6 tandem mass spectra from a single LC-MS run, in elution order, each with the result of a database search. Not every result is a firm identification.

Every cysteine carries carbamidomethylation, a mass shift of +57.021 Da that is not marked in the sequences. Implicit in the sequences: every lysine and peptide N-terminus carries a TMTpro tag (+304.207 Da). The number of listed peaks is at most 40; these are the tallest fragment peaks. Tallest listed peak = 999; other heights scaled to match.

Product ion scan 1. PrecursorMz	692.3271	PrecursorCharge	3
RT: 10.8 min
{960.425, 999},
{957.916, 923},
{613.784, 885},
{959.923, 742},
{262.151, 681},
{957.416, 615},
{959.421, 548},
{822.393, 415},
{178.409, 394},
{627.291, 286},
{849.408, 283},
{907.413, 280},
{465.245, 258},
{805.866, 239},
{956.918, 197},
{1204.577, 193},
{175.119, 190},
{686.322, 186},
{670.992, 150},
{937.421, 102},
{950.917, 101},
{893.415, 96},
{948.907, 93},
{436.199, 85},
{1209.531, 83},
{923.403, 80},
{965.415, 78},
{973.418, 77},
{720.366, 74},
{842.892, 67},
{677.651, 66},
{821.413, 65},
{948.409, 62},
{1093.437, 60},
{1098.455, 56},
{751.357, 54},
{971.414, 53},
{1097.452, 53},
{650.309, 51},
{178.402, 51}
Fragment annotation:
m/z 175.119: y1 +R
m/z 262.151: y2 +S
m/z 650.309: y6
m/z 751.357: y7 +T
m/z 822.393: y8 +A
m/z 937.421: y9 +D
m/z 1204.577: y12 +PGL
m/z 805.866: y16^2
m/z 465.245: b1 +C
m/z 720.366: b4 +PAS
m/z 686.322: parent-H2O^3
Rank 1: CPASEPGLDATTASESR, carrying a sodium ion in place of a proton (+21.982 Da) at an undetermined site (fairly confident, 90%)

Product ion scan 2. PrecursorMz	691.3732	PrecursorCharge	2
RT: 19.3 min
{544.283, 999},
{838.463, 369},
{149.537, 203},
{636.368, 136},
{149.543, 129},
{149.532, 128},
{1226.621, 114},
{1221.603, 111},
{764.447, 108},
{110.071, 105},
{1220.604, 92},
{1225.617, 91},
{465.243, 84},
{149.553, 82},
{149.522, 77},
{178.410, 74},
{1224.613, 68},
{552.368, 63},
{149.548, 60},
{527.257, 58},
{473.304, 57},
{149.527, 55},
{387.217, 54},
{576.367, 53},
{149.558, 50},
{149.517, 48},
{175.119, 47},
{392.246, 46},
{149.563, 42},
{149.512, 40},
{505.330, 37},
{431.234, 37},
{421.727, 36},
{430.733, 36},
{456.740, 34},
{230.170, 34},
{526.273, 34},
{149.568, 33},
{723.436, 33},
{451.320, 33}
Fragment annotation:
m/z 175.119: y1 +R
m/z 544.283: y5
m/z 392.246: b1 +S
m/z 505.330: b2 +L
m/z 576.367: b3 +A
m/z 723.436: b4 +F
m/z 838.463: b5 +D
m/z 526.273: y5-H2O
m/z 527.257: y5-NH3
Rank 1: SLAFDPSGQR (confident, 99%)
Mods: only the fixed ones; Formula: C54[13C]7H97N15[15N]2O19; Backbone bonds with an ion: 6 of 9; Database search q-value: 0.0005

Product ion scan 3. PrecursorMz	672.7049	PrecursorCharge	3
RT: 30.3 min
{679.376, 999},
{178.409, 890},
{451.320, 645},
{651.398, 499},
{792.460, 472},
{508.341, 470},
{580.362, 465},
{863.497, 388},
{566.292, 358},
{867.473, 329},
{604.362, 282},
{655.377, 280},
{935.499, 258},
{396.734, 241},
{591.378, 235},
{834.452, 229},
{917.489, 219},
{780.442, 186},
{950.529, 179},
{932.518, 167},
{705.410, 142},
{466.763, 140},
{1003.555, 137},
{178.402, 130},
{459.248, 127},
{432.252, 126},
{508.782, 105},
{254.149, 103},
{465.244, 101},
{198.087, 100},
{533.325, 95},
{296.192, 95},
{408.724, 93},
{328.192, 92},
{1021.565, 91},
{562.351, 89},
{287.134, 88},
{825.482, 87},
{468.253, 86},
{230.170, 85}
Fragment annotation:
m/z 451.320: y1 +K
m/z 580.362: y2 +E
m/z 651.398: y3 +A
m/z 780.442: y4 +E
m/z 867.473: y5 +S
m/z 465.244: b1 +C
m/z 566.292: b2 +T
m/z 679.376: b3 +L
m/z 792.460: b4 +L
m/z 863.497: b5 +A
m/z 950.529: b6 +S
m/z 1021.565: b7 +A
m/z 562.351: y2-H2O
m/z 932.518: b6-H2O
m/z 1003.555: b7-H2O
m/z 287.134: internal SAQ
Rank 1: CTLLASAQSEAEK (confident, 99%)
Mods: only the fixed ones; Formula: C73[13C]14H148N18[15N]4O29S; Backbone bonds with an ion: 12 of 12; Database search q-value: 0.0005

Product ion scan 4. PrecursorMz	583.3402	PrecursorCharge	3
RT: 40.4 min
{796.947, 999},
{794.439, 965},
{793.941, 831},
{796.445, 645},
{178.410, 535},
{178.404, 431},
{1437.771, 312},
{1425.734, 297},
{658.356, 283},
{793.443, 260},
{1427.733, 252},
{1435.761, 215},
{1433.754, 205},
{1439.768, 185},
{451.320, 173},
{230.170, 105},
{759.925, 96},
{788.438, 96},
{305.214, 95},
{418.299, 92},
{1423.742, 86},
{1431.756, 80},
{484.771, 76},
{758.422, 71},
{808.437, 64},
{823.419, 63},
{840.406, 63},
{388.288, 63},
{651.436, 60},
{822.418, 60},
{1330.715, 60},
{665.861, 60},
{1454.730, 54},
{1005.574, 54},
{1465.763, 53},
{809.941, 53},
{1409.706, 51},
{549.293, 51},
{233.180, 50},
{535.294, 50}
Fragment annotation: none
Rank 1: not identified

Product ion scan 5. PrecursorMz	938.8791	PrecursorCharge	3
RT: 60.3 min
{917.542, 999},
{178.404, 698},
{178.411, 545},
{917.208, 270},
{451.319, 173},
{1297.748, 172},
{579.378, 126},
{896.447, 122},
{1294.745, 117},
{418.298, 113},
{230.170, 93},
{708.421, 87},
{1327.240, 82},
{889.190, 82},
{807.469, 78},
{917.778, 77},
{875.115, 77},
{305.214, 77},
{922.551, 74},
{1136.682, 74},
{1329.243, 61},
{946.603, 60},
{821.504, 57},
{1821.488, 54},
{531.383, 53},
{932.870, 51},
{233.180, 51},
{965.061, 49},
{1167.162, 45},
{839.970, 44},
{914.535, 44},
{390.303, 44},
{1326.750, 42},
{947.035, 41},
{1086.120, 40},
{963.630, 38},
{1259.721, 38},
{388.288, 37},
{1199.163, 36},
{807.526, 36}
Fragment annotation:
m/z 451.319: y1 +K
m/z 579.378: y2 +Q
m/z 708.421: y3 +E
m/z 821.504: y4 +L
m/z 922.551: y5 +T
m/z 1136.682: y7 +TL
m/z 418.298: b1 +I
m/z 531.383: b2 +I
m/z 807.526: b4 +YL
m/z 963.630: b5 +R
m/z 946.603: b5-NH3
m/z 390.303: a1
m/z 917.208: parent-CH4SO^3
m/z 932.870: parent-NH3^3
m/z 305.214: tag ion
m/z 917.542: parent-CH4SO^3+i
Rank 1: IIYLRPM(+15.99)QQVDTLTLEQK at M+1 (fairly confident, 90%)
Mods: oxidation on M7; Formula: C114[13C]14H215N27[15N]4O36S; Backbone bonds with an ion: 10 of 17; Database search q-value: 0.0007

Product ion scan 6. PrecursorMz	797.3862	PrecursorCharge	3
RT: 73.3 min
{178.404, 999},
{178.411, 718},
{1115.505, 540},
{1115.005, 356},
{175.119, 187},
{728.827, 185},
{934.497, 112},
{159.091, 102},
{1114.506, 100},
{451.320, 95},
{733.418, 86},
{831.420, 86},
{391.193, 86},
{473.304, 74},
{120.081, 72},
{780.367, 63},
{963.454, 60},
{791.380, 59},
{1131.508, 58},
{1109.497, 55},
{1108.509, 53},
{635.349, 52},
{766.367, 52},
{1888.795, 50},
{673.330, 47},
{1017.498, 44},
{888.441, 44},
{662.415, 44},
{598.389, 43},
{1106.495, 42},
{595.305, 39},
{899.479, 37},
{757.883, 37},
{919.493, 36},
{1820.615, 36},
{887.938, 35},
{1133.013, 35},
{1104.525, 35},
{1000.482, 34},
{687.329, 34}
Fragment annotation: none
Rank 1: no reliable match

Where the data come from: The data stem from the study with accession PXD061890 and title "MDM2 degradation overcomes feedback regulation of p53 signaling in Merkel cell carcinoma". The sample is from Homo sapiens. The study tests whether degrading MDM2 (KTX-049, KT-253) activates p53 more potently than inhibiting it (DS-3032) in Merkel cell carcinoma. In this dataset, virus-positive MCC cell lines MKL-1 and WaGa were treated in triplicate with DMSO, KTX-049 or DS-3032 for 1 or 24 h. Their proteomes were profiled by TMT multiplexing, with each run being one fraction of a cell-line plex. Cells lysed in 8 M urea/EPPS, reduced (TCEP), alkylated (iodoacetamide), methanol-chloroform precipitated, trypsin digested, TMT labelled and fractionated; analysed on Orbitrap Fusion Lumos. The peptides come from proteins digested with trypsin. Instrument = Orbitrap Fusion Lumos; fragmentation = HCD.